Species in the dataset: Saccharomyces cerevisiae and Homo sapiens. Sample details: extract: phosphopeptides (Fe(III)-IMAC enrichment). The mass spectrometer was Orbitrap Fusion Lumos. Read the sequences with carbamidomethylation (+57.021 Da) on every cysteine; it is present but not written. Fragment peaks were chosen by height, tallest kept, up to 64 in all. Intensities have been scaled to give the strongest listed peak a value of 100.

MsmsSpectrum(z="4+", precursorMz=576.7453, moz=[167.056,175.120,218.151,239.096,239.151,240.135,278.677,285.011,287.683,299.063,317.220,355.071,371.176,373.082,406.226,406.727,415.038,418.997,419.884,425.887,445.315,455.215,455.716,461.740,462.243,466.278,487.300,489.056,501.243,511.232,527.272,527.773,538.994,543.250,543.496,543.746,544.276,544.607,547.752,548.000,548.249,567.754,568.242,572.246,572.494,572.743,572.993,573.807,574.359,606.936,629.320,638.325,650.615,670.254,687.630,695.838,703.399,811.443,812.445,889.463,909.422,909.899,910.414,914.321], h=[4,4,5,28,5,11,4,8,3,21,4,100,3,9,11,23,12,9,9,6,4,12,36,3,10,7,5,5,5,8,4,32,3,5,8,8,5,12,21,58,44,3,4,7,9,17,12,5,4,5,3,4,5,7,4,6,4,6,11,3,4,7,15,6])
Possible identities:
- QKMDS[Phospho]DEDEKEGEEEKVAK (0.99)
Elemental formula: C89H147N24O43PS
Theoretical neutral mass: 2302.9512 Da
Mass error: +0.4 ppm
Share of listed intensity explained: 20%
Cleavages seen: 9 of 18
Fragment matches:
  218.151 y2
  239.151 b2-H2O
  240.135 b2-NH3
  278.677 y5-H2O 2+
  287.683 y5 2+
  317.220 y3
  371.176 b3-NH3
  425.887 y11 3+
  445.315 y4
  501.243 y9-NH3 2+
  572.246 precursor-H2O 4+
  572.494 precursor-NH3 4+
  572.743 precursor-NH3 4+ M+1
  572.993 precursor-NH3 4+ M+2
  573.807 y10 2+
  574.359 y5
  629.320 y11-H2O 2+
  638.325 y11 2+
  695.838 y12 2+
  703.399 y6
  889.463 y8
  909.899 y16-H3PO4 2+
  910.414 y16-H3PO4 2+ M+1